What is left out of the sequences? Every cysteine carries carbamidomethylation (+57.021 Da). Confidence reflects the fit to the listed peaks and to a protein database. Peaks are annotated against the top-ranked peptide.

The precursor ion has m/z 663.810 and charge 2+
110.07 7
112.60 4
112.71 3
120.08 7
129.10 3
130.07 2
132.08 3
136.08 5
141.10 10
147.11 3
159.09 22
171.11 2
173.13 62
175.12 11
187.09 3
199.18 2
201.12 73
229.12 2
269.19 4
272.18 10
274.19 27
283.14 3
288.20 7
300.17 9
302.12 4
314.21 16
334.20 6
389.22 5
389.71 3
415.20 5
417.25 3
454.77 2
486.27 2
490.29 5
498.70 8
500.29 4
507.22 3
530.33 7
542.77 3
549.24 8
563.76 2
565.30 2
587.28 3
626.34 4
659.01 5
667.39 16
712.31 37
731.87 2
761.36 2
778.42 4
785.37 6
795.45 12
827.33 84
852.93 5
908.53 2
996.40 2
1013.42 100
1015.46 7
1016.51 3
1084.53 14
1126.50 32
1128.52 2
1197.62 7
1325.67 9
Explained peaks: 175.12 = y1+, 274.19 = y2+, 389.22 = y3+, 549.24 = y4+, 712.31 = y5+, 827.33 = y6+, 1013.42 = y7+, 1126.50 = y8+, 563.76 = y8++, 201.12 = b2+, 314.21 = b3+, 498.70 = y7-NH3++, 173.13 = a2+, 272.18 = int. LW-CO, 300.17 = int. LW, 302.12 = int. WD, 415.20 = int. LWD, 136.08 = immonium Y, 159.09 = immonium W
Peptide call: SLLWDYCDVR
Certainty: firm
Elemental formula: C59H87N15O18S
Theoretical neutral mass: 1325.6074 Da
Explained intensity: 71%
Bonds covered: 8 of 9
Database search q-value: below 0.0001

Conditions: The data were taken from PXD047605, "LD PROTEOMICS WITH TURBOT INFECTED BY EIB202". The material is from Scophthalmus maximus. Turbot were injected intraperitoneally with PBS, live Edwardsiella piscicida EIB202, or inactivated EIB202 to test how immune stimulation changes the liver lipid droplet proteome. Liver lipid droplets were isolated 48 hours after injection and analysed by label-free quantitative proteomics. The sample: material: liver lipid droplets; time: 48 hours post-injection; treatment: PBS injection (control). Protease for the digest: trypsin. Note that the data were acquired on Q Exactive HF with HCD fragmentation.